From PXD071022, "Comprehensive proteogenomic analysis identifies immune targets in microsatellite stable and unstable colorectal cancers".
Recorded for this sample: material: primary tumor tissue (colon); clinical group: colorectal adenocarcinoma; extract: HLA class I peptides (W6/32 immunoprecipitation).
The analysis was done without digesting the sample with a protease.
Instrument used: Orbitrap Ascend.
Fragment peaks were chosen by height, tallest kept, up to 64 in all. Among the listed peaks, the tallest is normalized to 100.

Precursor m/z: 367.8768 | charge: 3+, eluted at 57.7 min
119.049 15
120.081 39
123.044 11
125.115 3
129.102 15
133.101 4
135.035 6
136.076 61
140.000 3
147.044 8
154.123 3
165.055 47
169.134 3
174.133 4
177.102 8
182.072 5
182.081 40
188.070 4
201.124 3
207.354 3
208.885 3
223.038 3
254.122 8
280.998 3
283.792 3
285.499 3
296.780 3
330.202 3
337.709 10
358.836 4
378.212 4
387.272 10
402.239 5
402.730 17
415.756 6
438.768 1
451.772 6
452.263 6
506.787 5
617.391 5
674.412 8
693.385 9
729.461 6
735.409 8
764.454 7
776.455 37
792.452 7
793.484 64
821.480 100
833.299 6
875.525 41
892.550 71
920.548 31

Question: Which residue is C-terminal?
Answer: That is tyrosine (Y).

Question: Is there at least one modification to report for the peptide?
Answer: No, there is none to report.

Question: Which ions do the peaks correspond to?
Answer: y1 (182.081); b2++ (129.102); b5 (617.391); b6 (674.412); b6++ (337.709); b7 (821.480); b8 (920.548); b7-H2O++ (402.239); b7-NH3++ (402.730); b8-H2O++ (451.772); b8-NH3++ (452.263); a7 (793.484); a8 (892.550); immonium F (120.081); immonium Y (136.076)

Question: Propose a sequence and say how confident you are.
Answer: KKRGFGFVY
Confidence: very likely